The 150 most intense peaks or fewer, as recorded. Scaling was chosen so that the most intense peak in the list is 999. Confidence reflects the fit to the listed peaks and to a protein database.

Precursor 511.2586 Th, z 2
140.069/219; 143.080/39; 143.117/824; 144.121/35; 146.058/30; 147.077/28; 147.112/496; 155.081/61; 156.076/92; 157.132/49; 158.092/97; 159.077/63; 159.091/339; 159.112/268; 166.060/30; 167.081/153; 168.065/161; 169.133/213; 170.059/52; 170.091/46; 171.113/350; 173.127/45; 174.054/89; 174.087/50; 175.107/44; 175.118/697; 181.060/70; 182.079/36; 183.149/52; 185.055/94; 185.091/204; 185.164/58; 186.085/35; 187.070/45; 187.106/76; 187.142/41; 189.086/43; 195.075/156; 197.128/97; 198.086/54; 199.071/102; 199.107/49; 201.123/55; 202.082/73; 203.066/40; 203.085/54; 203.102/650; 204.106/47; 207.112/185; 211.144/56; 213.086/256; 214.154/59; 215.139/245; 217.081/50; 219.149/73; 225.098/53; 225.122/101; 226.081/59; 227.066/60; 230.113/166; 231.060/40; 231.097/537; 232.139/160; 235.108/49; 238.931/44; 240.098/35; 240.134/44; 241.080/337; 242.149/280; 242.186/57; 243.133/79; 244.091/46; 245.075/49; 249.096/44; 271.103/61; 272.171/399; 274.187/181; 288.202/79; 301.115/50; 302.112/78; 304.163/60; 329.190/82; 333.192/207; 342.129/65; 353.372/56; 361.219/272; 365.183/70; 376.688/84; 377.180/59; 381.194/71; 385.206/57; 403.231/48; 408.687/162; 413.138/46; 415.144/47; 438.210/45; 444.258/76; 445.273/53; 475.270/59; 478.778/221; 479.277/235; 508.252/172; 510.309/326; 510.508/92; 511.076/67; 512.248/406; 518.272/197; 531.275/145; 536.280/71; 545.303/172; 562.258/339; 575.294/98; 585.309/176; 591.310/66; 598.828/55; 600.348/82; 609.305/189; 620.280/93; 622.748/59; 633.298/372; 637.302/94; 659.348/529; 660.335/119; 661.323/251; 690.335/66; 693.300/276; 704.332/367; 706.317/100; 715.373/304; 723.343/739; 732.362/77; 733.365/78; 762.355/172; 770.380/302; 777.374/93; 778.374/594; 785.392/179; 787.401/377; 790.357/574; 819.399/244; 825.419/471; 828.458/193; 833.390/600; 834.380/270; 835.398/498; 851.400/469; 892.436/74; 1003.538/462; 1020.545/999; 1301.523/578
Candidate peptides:
- GLQNTM(ox)SVR [99%]
Modifications: oxidation on M6
Monoisotopic mass: 1020.5022 Da
Bonds covered: 7 of 8
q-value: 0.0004
Protein's organism: Homo sapiens
Neutral mass: 1020.503 Da
Order not shown by the fragments: G1-L2
Assignments: y(1) (175.12); y(2) (274.19); y(3) (361.22); y(4) (508.25); y(5) (609.31); y(6) (723.34); y(7) (851.40); b(2) (171.11); y(1)-NH3 (158.09); y(4)-CH4SO (444.26); y(5)-CH4SO (545.30); y(6)-CH4SO (659.35); y(6)-NH3 (706.32); y(7)-CH4SO (787.40); y(7)-H2O (833.39); y(7)-NH3 (834.38); a(2) (143.12); a(2) 13C (144.12)

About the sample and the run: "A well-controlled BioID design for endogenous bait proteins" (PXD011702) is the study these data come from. Sample source (organism): Homo sapiens. Recorded for this sample: strain: HCT116; material: cells; treatment: doxorubicin and biotin; dose: doxorubicin 1 µM; biotin 50 µM; time: 24 h; medium: McCoy's 5A with dialyzed FBS; extract: streptavidin enrichment of biotinylated proteins. The proteins underwent trypsin digestion. MS used: Q Exactive. Charge deconvolution was applied to those fragments whose charge was readable.